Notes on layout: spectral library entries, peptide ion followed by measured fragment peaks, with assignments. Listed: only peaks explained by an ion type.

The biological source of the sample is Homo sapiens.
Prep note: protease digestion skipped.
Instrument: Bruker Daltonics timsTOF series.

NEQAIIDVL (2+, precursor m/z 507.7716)
[355.120,7] b3-NH3
[372.147,36] b3
[425.170,14] b4-H2O
[426.154,4] b4-NH3
[426.261,3] internal-QAII
[441.266,6] y4-H2O
[443.183,100] b4
[528.275,13] a5
[538.260,5] b5-H2O
[539.243,21] b5-NH3
[556.267,81] b5
[669.351,31] b6
[767.351,15] b7-NH3
[784.382,56] b7
Certainty: 99%

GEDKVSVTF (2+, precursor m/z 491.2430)
[430.190,10] b4
[529.261,80] b5
[588.300,11] a6
[598.278,46] b6-H2O
[616.289,61] b6
[687.362,39] a7
[697.346,59] b7-H2O
[715.356,100] b7
[788.409,17] a8
[795.417,42] y7
[798.395,37] b8-H2O
[816.406,74] b8
Certainty: 98%

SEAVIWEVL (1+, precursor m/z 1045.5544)
[288.111,63] b3
[369.179,15] b4-H2O
[387.188,25] b4
[415.191,25] internal-WEV
[500.273,79] b5
[528.280,20] y4-H2O
[546.286,18] y4
[658.346,38] a6
[668.344,42] b6-H2O
[686.339,100] b6
[797.379,75] b7-H2O
[815.393,36] b7
[896.456,18] b8-H2O
[1027.521,19] p-H2O
Certainty: 98%

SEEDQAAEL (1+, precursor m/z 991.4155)
[244.087,6] internal-DQ
[315.126,9] internal-DQA
[355.126,8] internal-EDQ-H2O
[373.132,6] internal-EDQ
[443.140,7] b4-H2O
[461.148,21] b4
[531.269,12] y5
[571.197,21] b5-H2O
[589.208,35] b5
[632.241,13] a6
[642.234,44] b6-H2O
[643.215,19] b6-NH3
[660.240,100] b6
[703.288,10] a7
[713.268,26] b7-H2O
[714.258,12] b7-NH3
[731.280,95] b7
[832.333,9] a8
[842.298,22] b8-H2O
[860.320,69] b8
Certainty: 99%